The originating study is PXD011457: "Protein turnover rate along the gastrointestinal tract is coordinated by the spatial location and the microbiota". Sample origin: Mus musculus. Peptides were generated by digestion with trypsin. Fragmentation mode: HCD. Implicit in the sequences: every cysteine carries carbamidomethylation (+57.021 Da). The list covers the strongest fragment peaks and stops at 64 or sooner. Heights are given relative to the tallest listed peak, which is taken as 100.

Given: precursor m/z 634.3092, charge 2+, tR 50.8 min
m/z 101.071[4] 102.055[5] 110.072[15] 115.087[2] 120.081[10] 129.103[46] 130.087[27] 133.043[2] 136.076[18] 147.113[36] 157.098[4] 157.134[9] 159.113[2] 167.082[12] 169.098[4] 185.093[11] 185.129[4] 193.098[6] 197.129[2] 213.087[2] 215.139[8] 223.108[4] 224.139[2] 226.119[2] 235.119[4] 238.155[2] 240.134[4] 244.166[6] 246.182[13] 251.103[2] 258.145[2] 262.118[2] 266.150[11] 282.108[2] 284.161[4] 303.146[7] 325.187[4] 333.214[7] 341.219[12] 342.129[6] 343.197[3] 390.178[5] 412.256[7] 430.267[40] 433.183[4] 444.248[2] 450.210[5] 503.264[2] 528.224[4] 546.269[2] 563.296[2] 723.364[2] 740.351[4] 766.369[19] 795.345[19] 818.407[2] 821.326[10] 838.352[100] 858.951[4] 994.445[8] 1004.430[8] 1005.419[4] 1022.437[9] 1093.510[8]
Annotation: 147.113 = y1, 246.182 = y2, 333.214 = y3, 430.267 = y4, 818.407 = y7, 450.210 = b3, 563.296 = b4, 838.352 = b6, 1022.437 = b8, 129.103 = y1-H2O, 130.087 = y1-NH3, 412.256 = y4-H2O, 433.183 = b3-NH3, 546.269 = b4-NH3, 821.326 = b6-NH3, 1004.430 = b8-H2O, 1005.419 = b8-NH3, 994.445 = a8, 157.098 = internal-PS-CO, 167.082 = internal-PS-H2O, 185.093 = internal-PS, 213.087 = internal-DP, 266.150 = internal-PSV-H2O, 284.161 = internal-PSV, 133.043 = immonium C(cam), 136.076 = immonium Y
Interpretation: [Carbamyl]-SYRLCDPSVK
Confidence: fairly high, 85%
Alternatives: none found
Mods: carbamylation on the N-terminus | Calculated monoisotopic mass: 1266.6027 Da | Intensity explained: 66% | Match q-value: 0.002 | From protein: Mitochondrial amidoxime reducing component 2 (Mtarc2, Q922Q1) | Location: 297-306 | Species: Mus musculus | Neutral mass: 1266.604 Da | Residues whose order the peaks leave open: S1-R3, C5-D6